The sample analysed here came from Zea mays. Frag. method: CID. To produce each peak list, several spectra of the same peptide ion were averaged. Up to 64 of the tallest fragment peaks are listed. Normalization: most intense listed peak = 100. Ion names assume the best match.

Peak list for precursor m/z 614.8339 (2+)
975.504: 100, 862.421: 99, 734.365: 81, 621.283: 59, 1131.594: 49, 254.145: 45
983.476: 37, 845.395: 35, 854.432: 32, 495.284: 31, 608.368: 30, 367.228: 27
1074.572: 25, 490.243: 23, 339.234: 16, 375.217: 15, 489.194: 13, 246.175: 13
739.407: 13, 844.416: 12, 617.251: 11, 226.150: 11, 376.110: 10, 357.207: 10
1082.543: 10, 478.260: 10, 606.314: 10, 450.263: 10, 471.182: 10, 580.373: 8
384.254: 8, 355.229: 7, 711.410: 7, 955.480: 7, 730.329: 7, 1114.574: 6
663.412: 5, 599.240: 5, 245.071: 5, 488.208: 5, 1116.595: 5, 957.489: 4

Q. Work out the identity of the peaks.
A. 246.175 is y2 | 375.217 is y3 | 490.243 is y4 | 621.283 is y5 | 734.365 is y6 | 862.421 is y7 | 975.504 is y8 | 1074.572 is y9 | 1131.594 is y10 | 254.145 is b3 | 367.228 is b4 | 495.284 is b5 | 608.368 is b6 | 739.407 is b7 | 854.432 is b8 | 983.476 is b9 | 1082.543 is b10 | 357.207 is y3-18 | 844.416 is y7-18 | 845.395 is y7-17 | 957.489 is y8-18 | 1114.574 is y10-17 | 478.260 is b5-17 | 226.150 is a3 | 339.234 is a4 | 580.373 is a6 | 711.410 is a7 | 955.480 is a9 | 606.314 is precursor-17^2+ | 245.071 is int. DE | 355.229 is int. LQL | 376.110 is int. MDE | 488.208 is int. QLMD | 489.194 is int. LMDE

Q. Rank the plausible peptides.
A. PGVLQLMDEVK (confident)